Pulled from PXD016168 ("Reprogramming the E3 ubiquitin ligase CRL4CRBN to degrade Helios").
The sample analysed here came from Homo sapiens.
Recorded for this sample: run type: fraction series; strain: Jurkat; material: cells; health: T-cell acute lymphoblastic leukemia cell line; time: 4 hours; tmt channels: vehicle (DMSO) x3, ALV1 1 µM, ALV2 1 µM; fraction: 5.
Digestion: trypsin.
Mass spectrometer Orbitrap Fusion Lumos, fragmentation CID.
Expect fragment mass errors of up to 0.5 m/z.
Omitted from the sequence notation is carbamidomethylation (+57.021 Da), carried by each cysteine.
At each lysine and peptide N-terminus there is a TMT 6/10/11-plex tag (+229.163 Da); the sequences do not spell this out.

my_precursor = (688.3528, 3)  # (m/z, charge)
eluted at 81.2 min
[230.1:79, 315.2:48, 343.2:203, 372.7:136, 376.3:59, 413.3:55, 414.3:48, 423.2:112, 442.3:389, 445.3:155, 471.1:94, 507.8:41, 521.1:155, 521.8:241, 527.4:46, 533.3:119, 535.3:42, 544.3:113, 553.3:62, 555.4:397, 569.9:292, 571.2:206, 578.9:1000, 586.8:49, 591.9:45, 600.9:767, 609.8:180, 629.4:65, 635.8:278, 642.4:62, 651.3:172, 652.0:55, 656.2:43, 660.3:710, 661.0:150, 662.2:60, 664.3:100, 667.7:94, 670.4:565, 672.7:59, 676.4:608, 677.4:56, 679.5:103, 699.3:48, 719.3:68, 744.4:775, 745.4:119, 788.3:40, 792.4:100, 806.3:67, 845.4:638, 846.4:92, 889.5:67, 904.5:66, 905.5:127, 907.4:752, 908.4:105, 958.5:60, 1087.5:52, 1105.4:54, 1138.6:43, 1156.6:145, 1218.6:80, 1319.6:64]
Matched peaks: 533.3 -> y4; 744.4 -> y6 +PN; 372.7 -> y6++; 845.4 -> y7 +T; 423.2 -> y7++; 958.5 -> y8 +I; 1156.6 -> y10 +PT; 578.9 -> y10++; 672.7 -> y12++ +ST; 719.3 -> b5; 806.3 -> b6 +S; 907.4 -> b7 +T; 1105.4 -> b9 +PT; 553.3 -> b9++; 1218.6 -> b10 +I; 609.8 -> b10++; 1319.6 -> b11 +T; 660.3 -> b11++; 1138.6 -> y10-H2O; 569.9 -> y10-H2O++; 788.3 -> b6-H2O; 1087.5 -> b9-H2O; 544.3 -> b9-H2O++; 600.9 -> b10-H2O++; 651.3 -> b11-H2O++; 664.3 -> y12-NH3++ or y12-H2O++; 745.4 -> y6 isotope; 846.4 -> y7 isotope; 908.4 -> b7 isotope
Ranked matches:
#1 GM[Oxidation]IDGSTPTITPNPNFR [99%]
Precursor mass error: +0.5 ppm
Share of listed intensity explained: 59%
Cleavages seen: 7 of 16
From protein: Midasin (MDN1, Q9NU22)
Protein positions: 2271-2287
Measured neutral mass: 2062.037 Da